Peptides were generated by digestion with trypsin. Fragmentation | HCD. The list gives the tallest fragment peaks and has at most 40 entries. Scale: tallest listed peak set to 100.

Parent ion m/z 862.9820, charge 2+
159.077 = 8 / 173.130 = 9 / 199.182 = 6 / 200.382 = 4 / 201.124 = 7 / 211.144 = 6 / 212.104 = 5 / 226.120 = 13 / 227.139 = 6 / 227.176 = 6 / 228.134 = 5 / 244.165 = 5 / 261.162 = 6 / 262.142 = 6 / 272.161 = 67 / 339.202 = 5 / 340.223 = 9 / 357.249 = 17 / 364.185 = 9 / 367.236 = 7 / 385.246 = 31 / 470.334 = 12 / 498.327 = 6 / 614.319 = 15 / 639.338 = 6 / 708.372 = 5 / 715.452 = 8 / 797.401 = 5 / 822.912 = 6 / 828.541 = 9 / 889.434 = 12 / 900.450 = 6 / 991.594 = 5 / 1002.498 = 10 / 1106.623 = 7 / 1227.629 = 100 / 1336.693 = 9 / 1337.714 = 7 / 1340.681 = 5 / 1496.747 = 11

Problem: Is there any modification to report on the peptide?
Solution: No modification to report.

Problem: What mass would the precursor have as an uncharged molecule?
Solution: (m/z − 1.00728) × 2 = 1723.949 Da.

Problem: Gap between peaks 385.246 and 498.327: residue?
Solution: The spacing comes out at 113.081. That corresponds to leucine or isoleucine (L/I), residue mass 113.084.

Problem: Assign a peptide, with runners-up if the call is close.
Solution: TGLLLPQLSYDLTYK
Posterior probability: 0.99

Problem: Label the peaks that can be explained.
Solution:
639.34,y5
889.43,y7 +SY
1227.63,y10 +PQL
614.32,y10 2+
159.08,b2 +TG
272.16,b3 +L
385.25,b4 +L
498.33,b5 +L
367.24,b4-H2O
244.17,a3
357.25,a4
470.33,a5
173.13,int(LS-CO)
199.18,int(LL-CO)
201.12,int(LS)
211.14,int(LP)
226.12,int(PQ)
227.18,int(LL)
339.20,int(LPQ)
364.19,int(LSY)